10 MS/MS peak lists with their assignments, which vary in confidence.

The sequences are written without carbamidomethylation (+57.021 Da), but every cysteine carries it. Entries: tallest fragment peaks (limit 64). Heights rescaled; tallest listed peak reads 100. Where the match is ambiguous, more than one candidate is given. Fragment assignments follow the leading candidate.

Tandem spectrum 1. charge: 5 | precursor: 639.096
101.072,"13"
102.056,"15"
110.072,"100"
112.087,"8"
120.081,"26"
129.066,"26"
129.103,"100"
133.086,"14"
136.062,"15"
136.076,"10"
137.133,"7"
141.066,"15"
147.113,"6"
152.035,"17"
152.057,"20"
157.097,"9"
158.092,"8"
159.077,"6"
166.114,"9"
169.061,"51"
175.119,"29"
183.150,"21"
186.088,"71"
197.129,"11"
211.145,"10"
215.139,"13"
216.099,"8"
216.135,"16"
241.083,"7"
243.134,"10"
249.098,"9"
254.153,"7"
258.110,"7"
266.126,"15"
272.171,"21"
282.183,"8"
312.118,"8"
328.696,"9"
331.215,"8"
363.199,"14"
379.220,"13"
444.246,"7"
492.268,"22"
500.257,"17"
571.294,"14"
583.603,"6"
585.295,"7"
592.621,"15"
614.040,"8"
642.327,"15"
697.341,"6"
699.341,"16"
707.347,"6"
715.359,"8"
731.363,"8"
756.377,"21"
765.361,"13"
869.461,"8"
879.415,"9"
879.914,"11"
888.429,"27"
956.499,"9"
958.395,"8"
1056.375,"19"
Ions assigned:
110.072,Imm-H
186.088,b2+
169.061,b2-NH3+
175.119,y1+
756.377,y7+
500.257,y4+
102.056,Imm-E
642.327,y6+
363.199,y3+
571.294,y5+
101.072,Imm-Q
879.914,b15-H2O++
956.499,y9+
869.461,y8+
158.092,a2+
112.087,Imm-R-NH3
282.183,int PIA
Best candidate: GQLEEQHQPIALHS(+79.97)QSSM(+15.99)HSLNAAHTSR at M+1
Est. probability: 0.35
Also possible: GQLEEQHQPIALHSQSS(+79.97)M(+15.99)HSLNAAHTSR at M+1 - 0.30; GQLEEQHQPIALHSQS(+79.97)SM(+15.99)HSLNAAHTSR at M+1 - 0.20

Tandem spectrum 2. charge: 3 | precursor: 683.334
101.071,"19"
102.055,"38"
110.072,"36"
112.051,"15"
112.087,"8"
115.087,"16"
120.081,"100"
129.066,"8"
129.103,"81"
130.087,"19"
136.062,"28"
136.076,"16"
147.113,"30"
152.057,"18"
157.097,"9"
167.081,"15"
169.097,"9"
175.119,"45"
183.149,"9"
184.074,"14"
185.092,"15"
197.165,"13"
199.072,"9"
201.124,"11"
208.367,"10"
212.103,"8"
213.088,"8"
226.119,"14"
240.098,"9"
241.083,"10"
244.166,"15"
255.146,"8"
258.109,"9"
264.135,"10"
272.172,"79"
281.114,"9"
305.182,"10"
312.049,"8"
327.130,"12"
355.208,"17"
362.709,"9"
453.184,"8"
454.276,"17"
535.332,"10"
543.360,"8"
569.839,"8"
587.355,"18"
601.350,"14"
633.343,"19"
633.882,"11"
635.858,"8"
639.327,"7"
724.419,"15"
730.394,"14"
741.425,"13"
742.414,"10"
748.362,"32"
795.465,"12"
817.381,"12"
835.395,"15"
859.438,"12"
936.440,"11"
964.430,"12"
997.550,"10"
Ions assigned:
272.172,y2+
175.119,y1+
110.072,Imm-H
101.071,Imm-Q
587.355,y5+
185.092,b2-H3PO4+
724.419,y6+
997.550,y9+
362.709,y6++
255.146,y2-NH3+
112.087,Imm-R-NH3
Best candidate: T(+79.97)TSRTQPQATTAHTTLPR
Est. probability: 0.20
Also possible: TT(+79.97)SRTQPQATTAHTTLPR - 0.15; TTS(+79.97)RTQPQATTAHTTLPR - 0.10; TTSRT(+79.97)QPQATTAHTTLPR - 0.10

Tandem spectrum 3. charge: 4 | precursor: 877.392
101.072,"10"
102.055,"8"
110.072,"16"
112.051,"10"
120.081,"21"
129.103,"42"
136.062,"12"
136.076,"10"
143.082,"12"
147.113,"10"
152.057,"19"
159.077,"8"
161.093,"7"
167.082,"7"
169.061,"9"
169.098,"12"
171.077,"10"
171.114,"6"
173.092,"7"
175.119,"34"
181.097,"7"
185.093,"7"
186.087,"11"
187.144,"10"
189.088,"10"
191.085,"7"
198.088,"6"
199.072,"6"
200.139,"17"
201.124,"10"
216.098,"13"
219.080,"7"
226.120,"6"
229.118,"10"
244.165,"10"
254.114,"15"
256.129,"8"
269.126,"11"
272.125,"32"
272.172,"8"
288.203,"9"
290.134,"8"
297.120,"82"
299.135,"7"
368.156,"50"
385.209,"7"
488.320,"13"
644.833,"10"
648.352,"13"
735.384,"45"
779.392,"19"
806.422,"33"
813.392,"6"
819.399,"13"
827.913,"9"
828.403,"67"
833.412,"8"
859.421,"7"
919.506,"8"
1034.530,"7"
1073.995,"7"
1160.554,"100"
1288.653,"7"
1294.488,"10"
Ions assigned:
735.384,y6+
175.119,y1+
806.422,y7+
272.125,b3-H2O+
110.072,Imm-H
488.320,y4+
648.352,y5+
216.098,int GTG
189.088,b2+
171.077,b2-H2O+
288.203,y2+
919.506,y8+
290.134,b3+
1034.530,y9+
385.209,b4-H2O+
161.093,a2+
1073.995,y20++
198.088,int GTG-H2O
Best candidate: TSTISS(+79.97)VGTGTDTATNTATNHNSGDDLASCTVLR at M+1
Est. probability: 0.35
Also possible: TSTIS(+79.97)SVGTGTDTATNTATNHNSGDDLASCTVLR at M+1 - 0.20; TSTISSVGT(+79.97)GTDTATNTATNHNSGDDLASCTVLR at M+1 - 0.10; TSTISSVGTGT(+79.97)DTATNTATNHNSGDDLASCTVLR at M+1 - 0.10

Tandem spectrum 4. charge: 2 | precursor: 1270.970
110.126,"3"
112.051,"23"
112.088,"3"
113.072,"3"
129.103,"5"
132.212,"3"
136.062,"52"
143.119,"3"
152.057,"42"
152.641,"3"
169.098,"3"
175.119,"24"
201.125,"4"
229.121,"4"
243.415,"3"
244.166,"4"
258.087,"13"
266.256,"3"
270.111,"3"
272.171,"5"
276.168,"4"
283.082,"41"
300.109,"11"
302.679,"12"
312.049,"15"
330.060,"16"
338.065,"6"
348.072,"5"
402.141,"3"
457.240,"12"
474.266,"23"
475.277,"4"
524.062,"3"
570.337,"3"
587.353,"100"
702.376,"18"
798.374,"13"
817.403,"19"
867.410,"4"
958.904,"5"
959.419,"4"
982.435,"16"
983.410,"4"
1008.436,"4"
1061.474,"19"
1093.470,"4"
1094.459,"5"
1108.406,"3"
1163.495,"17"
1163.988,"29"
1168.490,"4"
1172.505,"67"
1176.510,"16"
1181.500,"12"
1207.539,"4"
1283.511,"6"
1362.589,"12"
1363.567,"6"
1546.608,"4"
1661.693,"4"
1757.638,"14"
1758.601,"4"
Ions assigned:
587.353,y5+
175.119,y1+
474.266,y4+
817.403,y7+
1061.474,y9+
702.376,y6+
1176.510,y10+
798.374,b8-H3PO4+
1362.589,y12+
457.240,y4-NH3+
958.904,y17-H3PO4++
1546.608,y14-H3PO4+
276.168,y2+
112.088,Imm-R-NH3
Best candidate: S(+79.97)ASAEVRDS(+79.97)DADDEDDDLPTTR at M+1
Est. probability: 0.75
Also possible: SAS(+79.97)AEVRDS(+79.97)DADDEDDDLPTTR at M+1 - 0.20

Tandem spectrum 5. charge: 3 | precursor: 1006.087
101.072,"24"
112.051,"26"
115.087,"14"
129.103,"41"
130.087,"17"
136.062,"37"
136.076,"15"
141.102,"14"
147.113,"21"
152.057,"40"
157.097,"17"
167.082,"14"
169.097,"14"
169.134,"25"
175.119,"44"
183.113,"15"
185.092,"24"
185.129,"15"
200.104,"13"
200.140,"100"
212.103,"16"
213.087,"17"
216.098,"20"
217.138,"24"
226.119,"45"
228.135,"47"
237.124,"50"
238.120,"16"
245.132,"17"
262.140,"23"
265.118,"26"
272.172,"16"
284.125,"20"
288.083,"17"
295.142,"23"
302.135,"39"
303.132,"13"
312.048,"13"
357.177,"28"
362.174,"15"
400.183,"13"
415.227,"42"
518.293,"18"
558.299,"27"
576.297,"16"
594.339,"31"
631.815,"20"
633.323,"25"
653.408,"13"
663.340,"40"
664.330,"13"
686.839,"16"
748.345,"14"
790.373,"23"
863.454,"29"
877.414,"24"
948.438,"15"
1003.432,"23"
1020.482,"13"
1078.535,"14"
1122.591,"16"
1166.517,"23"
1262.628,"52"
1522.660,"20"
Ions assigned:
1262.628,y12+
237.124,a2+
129.103,y1-H2O+
663.340,y6+
863.454,y8+
558.299,y5-H2O+
265.118,b2+
101.072,Imm-Q
262.140,y2+
147.113,y1+
631.815,y12++
288.083,int DDG
130.087,y1-NH3+
576.297,y5+
686.839,y13-H2O++
136.076,Imm-Y
1078.535,y10+
303.132,int SSQ
400.183,int QPSS
Best candidate: TYECS(+79.97)SSASDDGTLAQPSSQSISSQVDK at M+1
Est. probability: 0.25
Also possible: TYECSS(+79.97)SASDDGTLAQPSSQSISSQVDK at M+1 - 0.15; TYECSSS(+79.97)ASDDGTLAQPSSQSISSQVDK at M+1 - 0.15; TYECSSSAS(+79.97)DDGTLAQPSSQSISSQVDK at M+1 - 0.10

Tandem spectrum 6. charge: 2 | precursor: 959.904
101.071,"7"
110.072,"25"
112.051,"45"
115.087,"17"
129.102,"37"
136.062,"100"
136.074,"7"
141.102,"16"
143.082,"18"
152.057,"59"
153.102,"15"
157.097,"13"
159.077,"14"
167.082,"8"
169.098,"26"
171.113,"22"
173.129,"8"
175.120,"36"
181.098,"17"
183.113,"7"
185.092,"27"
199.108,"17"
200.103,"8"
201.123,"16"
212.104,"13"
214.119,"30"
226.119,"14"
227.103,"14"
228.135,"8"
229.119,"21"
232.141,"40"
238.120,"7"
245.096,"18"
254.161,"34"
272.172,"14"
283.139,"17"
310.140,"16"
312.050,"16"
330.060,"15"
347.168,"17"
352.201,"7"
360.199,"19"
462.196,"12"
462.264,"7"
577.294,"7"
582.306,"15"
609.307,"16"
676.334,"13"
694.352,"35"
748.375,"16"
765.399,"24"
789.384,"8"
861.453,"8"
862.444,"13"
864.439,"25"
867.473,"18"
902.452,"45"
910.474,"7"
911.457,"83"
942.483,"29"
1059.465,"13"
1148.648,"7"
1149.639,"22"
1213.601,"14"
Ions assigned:
232.141,y2+
175.120,y1+
229.119,b2+
347.168,y3+
201.123,a2+
676.334,y6+
462.196,y4+
Best candidate: LDTT(+79.97)PTNSSNMTLDDGR at M+1
Est. probability: 0.30
Also possible: LDTTPTNSS(+79.97)NMTLDDGR at M+1 - 0.10; LDTTPTNS(+79.97)SNMTLDDGR at M+1 - 0.10; LDT(+79.97)TPTNSSNMTLDDGR at M+1 - 0.05

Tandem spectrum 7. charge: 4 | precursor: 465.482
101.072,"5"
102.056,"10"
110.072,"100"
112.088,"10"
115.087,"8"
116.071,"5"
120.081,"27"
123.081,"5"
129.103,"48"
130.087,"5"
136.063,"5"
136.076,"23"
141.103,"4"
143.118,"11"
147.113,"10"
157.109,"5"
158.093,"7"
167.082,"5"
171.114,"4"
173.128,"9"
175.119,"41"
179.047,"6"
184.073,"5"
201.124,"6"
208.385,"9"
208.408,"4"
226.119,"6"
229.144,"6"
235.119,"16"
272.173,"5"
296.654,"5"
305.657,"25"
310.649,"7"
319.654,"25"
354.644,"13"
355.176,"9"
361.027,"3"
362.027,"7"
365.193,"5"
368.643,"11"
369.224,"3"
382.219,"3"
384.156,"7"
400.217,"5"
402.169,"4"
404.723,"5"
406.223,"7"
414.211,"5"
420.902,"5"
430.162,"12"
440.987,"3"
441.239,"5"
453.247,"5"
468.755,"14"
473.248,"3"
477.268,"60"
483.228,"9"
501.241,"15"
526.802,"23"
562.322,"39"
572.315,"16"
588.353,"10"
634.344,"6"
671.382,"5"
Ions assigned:
110.072,Imm-H
477.268,y8++
175.119,y1+
562.322,y10++
319.654,b6-H3PO4++
526.802,y9++
572.315,y5+
501.241,b5-H3PO4+
468.755,y8-NH3++
368.643,b6++
143.118,int AV-CO
112.088,Imm-R-NH3
355.176,b7-H3PO4++
158.093,y1-NH3+
226.119,int PQ
414.211,b4-H3PO4+
441.239,prec-H3PO4++++ isotope
101.072,Imm-Q
420.902,y11+++
157.109,y1-H2O+
171.114,int AV
440.987,prec-H3PO4++++
382.219,int PQR
Best candidate: RS(+79.97)STSHAVPQRPQTAR
Est. probability: 0.30
Also possible: RSS(+79.97)TSHAVPQRPQTAR - 0.25; RSST(+79.97)SHAVPQRPQTAR - 0.20; RSSTS(+79.97)HAVPQRPQTAR - 0.15

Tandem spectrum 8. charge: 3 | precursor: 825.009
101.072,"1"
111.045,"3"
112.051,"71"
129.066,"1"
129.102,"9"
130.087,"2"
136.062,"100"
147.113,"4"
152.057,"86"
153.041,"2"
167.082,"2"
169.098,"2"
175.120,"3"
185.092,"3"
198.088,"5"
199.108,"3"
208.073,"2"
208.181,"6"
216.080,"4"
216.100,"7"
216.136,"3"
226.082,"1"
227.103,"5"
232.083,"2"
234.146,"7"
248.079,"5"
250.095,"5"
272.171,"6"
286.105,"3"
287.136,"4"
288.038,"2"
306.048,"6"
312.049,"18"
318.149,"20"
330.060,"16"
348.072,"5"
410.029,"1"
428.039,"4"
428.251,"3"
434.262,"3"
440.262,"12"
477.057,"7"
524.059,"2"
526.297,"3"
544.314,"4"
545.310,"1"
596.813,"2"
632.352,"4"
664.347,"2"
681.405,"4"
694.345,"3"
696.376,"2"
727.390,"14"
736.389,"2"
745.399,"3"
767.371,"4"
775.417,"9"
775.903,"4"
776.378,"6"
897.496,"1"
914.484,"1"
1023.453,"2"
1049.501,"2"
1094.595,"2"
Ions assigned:
129.102,y1-H2O+
234.146,y2+
147.113,y1+
544.314,b5+
434.262,y4+
199.108,b2-NH3+
216.136,b2+
526.297,b5-H2O+
1049.501,y11-H3PO4+
130.087,y1-NH3+
664.347,y6+
101.072,Imm-Q
Best candidate: SKSQIPES(+79.97)SDGESSAS(+79.97)ATETVSK at M+1
Est. probability: 0.15
Also possible: SKSQIPESS(+79.97)DGESSAS(+79.97)ATETVSK at M+1 - 0.15; SKSQIPES(+79.97)SDGESS(+79.97)ASATETVSK at M+1 - 0.10; SKSQIPESS(+79.97)DGESS(+79.97)ASATETVSK at M+1 - 0.05

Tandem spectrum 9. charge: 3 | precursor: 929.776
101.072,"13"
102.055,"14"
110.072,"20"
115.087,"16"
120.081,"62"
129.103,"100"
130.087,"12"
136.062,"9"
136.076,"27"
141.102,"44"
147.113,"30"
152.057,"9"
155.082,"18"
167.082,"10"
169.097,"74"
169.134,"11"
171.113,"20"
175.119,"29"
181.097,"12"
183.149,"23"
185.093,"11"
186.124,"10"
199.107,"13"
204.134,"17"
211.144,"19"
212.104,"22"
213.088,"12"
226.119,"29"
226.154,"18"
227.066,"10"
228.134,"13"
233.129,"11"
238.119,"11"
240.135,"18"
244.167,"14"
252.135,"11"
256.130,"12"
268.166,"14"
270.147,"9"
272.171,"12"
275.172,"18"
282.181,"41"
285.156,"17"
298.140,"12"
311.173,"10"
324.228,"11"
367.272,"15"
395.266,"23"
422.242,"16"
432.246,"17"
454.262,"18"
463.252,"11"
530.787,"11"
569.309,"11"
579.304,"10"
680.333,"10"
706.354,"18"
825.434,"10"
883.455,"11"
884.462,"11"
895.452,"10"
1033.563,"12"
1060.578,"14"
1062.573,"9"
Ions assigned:
129.103,y1-H2O+
147.113,y1+
102.055,Imm-E
101.072,Imm-Q
130.087,y1-NH3+
895.452,y18-NH3++
Best candidate: NQSAAT(+79.97)GVATATTTSTTDRGEAGPRSAK
Est. probability: 0.35
Also possible: S(+79.97)VEYPKPEISTAPASSAATLGWTNTK at M+1 - 0.20

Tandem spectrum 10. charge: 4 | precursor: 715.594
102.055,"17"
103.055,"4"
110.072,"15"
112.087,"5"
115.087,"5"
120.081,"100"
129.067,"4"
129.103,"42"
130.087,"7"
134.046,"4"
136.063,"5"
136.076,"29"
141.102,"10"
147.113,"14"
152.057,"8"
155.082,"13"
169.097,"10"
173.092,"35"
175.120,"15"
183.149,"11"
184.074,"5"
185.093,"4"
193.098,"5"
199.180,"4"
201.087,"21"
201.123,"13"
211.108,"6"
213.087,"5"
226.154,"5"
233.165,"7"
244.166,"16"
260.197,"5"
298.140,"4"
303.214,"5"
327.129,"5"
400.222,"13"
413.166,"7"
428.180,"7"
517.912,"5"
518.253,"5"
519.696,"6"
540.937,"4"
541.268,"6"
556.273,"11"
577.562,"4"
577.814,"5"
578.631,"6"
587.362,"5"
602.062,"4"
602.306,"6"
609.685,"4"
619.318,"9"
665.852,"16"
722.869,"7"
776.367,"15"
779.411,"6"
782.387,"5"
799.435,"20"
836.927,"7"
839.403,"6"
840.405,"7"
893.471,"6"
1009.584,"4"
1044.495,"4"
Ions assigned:
129.103,y1-H2O+
173.092,a2+
201.087,b2+
799.435,y7+
102.055,Imm-E
244.166,y2+
147.113,y1+
400.222,y7++
556.273,int PDNTK
428.180,int PDNT
413.166,int PAED
130.087,y1-NH3+
226.154,y2-H2O+
587.362,y5+
327.129,int PDN
112.087,Imm-R-NH3
1009.584,y9+
298.140,b3+
Best candidate: AEPAEDKETEDSRLPT(+79.97)PIPDNTKPK at M+1
Est. probability: 0.40
Also possible: AEPAEDKETEDS(+79.97)RLPTPIPDNTKPK at M+1 - 0.30; AEPAEDKET(+79.97)EDSRLPTPIPDNTKPK at M+1 - 0.20

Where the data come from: Sample source (organism): Neurospora crassa. Proteins were cut into peptides with trypsin. MS/MS acquired on Q Exactive.